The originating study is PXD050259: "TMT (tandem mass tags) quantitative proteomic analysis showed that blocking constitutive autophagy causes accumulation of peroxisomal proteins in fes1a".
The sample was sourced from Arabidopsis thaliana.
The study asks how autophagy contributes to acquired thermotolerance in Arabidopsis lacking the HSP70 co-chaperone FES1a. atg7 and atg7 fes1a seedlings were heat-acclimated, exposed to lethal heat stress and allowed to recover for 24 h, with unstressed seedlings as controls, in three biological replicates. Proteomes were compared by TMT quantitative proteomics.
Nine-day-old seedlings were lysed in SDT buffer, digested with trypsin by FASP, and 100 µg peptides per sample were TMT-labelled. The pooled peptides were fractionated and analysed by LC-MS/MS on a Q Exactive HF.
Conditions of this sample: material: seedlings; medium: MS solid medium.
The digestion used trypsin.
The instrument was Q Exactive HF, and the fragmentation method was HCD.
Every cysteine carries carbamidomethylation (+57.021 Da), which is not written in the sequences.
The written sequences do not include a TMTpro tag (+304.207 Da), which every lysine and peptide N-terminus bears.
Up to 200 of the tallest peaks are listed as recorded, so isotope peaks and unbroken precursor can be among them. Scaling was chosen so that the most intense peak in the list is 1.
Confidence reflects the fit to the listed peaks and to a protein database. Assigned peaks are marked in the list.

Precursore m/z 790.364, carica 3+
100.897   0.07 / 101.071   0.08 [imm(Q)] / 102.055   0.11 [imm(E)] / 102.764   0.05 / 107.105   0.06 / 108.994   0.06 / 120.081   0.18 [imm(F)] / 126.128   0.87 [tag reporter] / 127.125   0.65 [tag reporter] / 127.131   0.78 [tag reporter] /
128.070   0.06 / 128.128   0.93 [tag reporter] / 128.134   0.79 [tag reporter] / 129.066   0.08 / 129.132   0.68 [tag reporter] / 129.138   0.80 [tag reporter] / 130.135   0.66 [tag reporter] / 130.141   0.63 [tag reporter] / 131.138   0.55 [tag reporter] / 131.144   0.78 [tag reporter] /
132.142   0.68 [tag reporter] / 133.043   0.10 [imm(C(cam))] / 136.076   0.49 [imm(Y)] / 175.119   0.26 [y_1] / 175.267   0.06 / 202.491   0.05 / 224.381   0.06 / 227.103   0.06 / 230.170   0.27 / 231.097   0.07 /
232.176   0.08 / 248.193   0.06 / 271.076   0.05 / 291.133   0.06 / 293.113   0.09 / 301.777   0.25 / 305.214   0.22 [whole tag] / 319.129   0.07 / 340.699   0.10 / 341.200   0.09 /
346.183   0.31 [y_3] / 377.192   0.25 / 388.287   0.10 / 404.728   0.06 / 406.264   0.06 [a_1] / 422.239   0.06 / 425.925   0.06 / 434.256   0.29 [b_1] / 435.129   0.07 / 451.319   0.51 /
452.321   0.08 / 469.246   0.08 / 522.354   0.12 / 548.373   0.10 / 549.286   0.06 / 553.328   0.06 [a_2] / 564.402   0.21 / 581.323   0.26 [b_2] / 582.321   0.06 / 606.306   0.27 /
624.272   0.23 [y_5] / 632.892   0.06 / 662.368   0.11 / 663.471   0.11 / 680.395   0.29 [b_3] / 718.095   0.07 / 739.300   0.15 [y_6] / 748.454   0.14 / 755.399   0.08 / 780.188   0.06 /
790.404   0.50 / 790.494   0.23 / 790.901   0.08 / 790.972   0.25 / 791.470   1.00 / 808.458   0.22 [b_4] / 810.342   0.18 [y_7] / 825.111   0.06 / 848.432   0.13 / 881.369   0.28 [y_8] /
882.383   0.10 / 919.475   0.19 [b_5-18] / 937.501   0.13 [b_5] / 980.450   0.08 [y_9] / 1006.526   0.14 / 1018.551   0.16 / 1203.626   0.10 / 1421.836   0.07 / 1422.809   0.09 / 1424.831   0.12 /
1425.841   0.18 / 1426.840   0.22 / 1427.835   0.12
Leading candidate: EFVQECYEVAADYDGNR
How sure: 99%
Mods: only the fixed ones; Matched intensity: 62%; Observed mass: 2368.070 Da; Order not shown by the fragments: C6-E8, Y13-D14, G15-N16